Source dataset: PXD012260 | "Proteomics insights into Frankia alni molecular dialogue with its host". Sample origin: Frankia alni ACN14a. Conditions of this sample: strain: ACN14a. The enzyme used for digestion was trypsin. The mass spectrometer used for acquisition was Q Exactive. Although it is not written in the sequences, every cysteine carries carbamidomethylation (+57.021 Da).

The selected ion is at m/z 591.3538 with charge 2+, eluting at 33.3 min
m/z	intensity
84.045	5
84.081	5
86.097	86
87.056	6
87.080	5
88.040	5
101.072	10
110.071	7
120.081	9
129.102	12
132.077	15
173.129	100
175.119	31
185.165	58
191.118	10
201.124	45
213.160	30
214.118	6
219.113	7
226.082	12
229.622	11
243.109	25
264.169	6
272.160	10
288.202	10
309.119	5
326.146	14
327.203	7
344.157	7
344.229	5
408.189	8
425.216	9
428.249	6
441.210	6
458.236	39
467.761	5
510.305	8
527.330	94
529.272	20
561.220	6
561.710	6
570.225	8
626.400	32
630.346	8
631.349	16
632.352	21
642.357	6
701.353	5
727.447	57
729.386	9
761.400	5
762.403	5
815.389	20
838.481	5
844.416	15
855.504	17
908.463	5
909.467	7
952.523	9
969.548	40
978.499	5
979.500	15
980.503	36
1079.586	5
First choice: IVNQTVPAALR (0.99)
PTMs: none
Theoretical neutral mass: 1180.6928 Da
Error: +0.2 ppm
Share of listed intensity explained: 63%
Bond coverage: 7 of 10
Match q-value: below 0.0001
Organism: Frankia alni
Order not fixed by the main ion series: I1-V2, P7-A9
Fragment ions: 84.045 is immonium Q-NH3; 86.097 is immonium L/I; 87.056 is immonium N; 101.072 is immonium Q; 173.129 is internal TV-CO; 175.119 is y1; 185.165 is a2; 201.124 is internal TV; 213.160 is b2; 214.118 is internal VN; 243.109 is internal NQ; 264.169 is y5 2+; 288.202 is y2; 326.146 is internal NQT-H2O; 327.203 is b3; 344.157 is internal NQT; 510.305 is y5-NH3; 527.330 is y5; 626.400 is y6; 727.447 is y7; 838.481 is y8-NH3; 855.504 is y8; 952.523 is y9-NH3; 969.548 is y9
Probably mixed in: KALDGSQDIDSLAPGER, charge 3, m/z 591.30; its peaks: 428.249 is b4; 458.236 is y4; 529.272 is y5; 642.357 is y6; 729.386 is y7; 815.389 is b8; 844.416 is y8